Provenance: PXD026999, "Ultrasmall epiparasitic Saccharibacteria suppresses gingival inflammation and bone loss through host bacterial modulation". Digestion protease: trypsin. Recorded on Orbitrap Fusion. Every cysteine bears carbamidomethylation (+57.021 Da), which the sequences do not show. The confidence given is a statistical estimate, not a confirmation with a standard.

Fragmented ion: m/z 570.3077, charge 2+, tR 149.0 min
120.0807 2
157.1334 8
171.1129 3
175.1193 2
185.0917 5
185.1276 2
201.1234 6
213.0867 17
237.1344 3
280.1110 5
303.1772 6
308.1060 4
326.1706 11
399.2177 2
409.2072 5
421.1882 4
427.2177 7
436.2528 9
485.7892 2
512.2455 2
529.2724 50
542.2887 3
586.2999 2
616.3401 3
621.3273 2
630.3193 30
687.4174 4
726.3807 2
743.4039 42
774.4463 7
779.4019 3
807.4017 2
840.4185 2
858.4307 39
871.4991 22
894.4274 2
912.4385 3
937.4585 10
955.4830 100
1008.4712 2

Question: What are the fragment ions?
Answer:
175.1193 y1 +R
303.1772 y2 +Q
529.2724 y4 +PE
630.3193 y5 +T
743.4039 y6 +L
858.4307 y7 +D
955.4830 y8 +P
185.1276 b2 +AL
512.2455 y4-NH3
726.3807 y6-NH3
840.4185 y7-H2O
157.1334 a2
185.0917 internal-PD-CO
213.0867 internal-PD
326.1706 internal-LPD
427.2177 internal-PDLT

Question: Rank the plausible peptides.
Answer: ALPDLTPEQR (99%)

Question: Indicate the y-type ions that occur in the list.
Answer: y1, y2, y4, y5, y6, y7 and y8.

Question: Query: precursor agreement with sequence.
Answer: m/z (calc) = 570.3064; error = +2.3 ppm.